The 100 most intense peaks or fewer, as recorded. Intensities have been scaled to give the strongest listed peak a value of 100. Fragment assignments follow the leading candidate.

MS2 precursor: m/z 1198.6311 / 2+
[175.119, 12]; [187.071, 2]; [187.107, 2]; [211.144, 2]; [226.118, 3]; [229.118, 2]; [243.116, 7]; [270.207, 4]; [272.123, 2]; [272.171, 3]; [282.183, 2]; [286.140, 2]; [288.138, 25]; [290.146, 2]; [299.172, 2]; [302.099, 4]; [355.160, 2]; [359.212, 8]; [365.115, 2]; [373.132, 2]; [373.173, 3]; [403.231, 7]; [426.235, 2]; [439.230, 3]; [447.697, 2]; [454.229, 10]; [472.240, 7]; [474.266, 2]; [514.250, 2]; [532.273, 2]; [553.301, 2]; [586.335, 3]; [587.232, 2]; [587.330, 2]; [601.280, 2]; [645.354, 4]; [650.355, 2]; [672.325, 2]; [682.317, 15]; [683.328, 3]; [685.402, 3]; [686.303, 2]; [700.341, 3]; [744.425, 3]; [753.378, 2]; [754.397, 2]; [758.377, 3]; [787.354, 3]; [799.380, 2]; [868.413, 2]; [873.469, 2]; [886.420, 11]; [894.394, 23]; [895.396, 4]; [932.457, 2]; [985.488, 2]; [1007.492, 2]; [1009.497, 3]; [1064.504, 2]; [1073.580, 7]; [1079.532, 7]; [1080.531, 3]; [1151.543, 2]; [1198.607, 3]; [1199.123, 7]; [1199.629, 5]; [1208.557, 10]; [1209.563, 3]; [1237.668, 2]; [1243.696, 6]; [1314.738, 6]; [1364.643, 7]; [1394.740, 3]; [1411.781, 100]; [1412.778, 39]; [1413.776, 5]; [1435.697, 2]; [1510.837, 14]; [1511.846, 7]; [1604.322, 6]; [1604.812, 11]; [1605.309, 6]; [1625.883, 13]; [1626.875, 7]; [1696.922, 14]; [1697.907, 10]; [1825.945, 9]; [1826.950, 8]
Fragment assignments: y_1 at 175.12, internal AD at 187.07, b_2 at 187.11, internal PAG at 226.12, internal VE at 229.12, internal GDV at 272.12, b_3-H2O at 282.18, internal LGD at 286.14, y_2 at 290.15, internal SLGD at 373.17, y_3 at 403.23, internal PAGLS at 426.24, b_5-H2O at 454.23, b_5 at 472.24, y_4 at 532.27, b_6-H2O at 553.30, y_5 at 645.35, b_7 at 700.34, y_6 at 744.43, b_8-H2O at 753.38, b_9-H2O at 868.41, y_7 at 873.47, b_9 at 886.42, b_10 at 985.49, y_9 at 1073.58, y_11 at 1243.70, y_12 at 1314.74, y_13-NH3 at 1394.74, y_13 at 1411.78, y_13 iso1 at 1412.78, y_13 iso2 at 1413.78, y_14 at 1510.84, y_14 iso1 at 1511.85, y_15 at 1625.88, y_15 iso1 at 1626.88, y_16 at 1696.92, y_17 at 1825.95, y_17 iso1 at 1826.95
Possible sequences:
* VSLGDVEADVPAGLSLEVLELDR - 0.99
Elemental formula: C104H174N26O38
Mass error: -0.2 ppm
Cleavages seen: 17 of 22
From protein: RNA polymerase sigma-70 factor, ECF subfamily (MXAN_5101, Q1D268)
Taxon: Myxococcus xanthus
Order not fixed by the main ion series: V1-S2, L3-D5, G13-L14, S15-L16

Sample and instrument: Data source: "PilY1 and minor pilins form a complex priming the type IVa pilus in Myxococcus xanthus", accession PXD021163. The sample derives from Myxococcus xanthus DK 1622. Conditions of this sample: strain: DK1622 derivative. The proteins underwent trypsin digestion. Instrument = Q Exactive.